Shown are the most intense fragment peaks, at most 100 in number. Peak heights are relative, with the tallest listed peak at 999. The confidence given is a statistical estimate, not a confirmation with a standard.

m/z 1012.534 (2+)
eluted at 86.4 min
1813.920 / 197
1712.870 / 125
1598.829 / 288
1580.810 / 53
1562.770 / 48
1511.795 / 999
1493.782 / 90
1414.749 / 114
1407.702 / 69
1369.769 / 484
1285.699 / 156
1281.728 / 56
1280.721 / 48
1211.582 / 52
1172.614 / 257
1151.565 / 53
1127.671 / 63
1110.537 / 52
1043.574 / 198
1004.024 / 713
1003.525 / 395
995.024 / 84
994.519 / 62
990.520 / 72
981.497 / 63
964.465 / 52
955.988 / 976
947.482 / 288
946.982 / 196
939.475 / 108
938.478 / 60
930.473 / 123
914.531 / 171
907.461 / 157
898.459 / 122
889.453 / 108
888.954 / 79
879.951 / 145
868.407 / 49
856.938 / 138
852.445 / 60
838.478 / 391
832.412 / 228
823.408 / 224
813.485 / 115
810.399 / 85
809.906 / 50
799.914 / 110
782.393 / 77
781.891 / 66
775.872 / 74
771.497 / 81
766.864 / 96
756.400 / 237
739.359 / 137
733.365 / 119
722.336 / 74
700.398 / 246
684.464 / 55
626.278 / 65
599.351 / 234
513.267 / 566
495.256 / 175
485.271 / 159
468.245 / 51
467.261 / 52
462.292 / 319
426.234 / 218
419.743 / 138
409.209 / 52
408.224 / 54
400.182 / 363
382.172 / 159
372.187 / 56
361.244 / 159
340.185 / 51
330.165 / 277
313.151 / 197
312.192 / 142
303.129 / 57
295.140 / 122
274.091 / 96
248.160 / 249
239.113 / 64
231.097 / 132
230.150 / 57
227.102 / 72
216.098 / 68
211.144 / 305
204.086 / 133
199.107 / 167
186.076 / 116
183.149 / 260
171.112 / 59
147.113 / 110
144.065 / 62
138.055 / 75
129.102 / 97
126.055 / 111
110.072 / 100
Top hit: IPTNSPELEETLTHTITK
P(correct): 99%
Elemental formula: C88H146N22O32; Source protein: Kininogen-1 (KNG1, P01042); Protein positions: 271-288; Taxon: Homo sapiens; Observed mass: 2023.053 Da; Order taken from the database: none
What each peak is: H immonium at 110.072 | y1-H2O at 129.102 | y1 at 147.113 | internal-PT-CO at 171.112 | a2 at 183.149 | internal-PT at 199.107 | b2 at 211.144 | internal-TN at 216.098 | internal-PE at 227.102 | y2-H2O at 230.150 | internal-ET at 231.097 | internal-TH at 239.113 | y2 at 248.160 | internal-PTN-H2O at 295.140 | internal-TNS at 303.129 | b3 at 312.192 | internal-PTN at 313.151 | internal-PEL at 340.185 | y3 at 361.244 | internal-PTNS at 400.182 | b4-H2O at 408.224 | b4-NH3 at 409.209 | b4 at 426.234 | y4 at 462.292 | a5 at 485.271 | b5-H2O at 495.256 | b5 at 513.267 | y5 at 599.351 | internal-PTNSPE at 626.278 | y6 at 700.398 | b7-NH3 at 722.336 | b7 at 739.359 | y13++ at 756.400 | b14++ at 781.891 | b14++ iso1 at 782.393 | y14++ at 799.914 | y7 at 813.485 | b15-H2O++ at 823.408 | b15++ at 832.412 | b8 at 852.445 | y15++ at 856.938 | b16-H2O++ at 879.951 | b16++ at 888.954 | b16++ iso1 at 889.453 | y16-H2O++ at 898.459 | y16++ at 907.461 | y8 at 914.531 | b17-H2O++ at 930.473 | b17++ at 939.475 | y17-H2O++ at 946.982 | y17-NH3++ at 947.482 | y17++ at 955.988 | b9-NH3 at 964.465 | b9 at 981.497 | precursor-H2O++ at 1003.525 | precursor-NH3++ at 1004.024 | y9 at 1043.574 | b10 at 1110.537 | y10 at 1172.614 | b11 at 1211.582 | y11 at 1285.699 | b13-H2O at 1407.702 | y12 at 1414.749 | y13-H2O at 1493.782 | y13 at 1511.795 | b14 at 1562.770 | y14-H2O at 1580.810 | y14 at 1598.829 | y15 at 1712.870 | y16 at 1813.920

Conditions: Biological source: Homo sapiens. Sample details: extract: depleted plasma, basic reversed-phase peptide fraction; fraction: 6. Frag. method: HCD.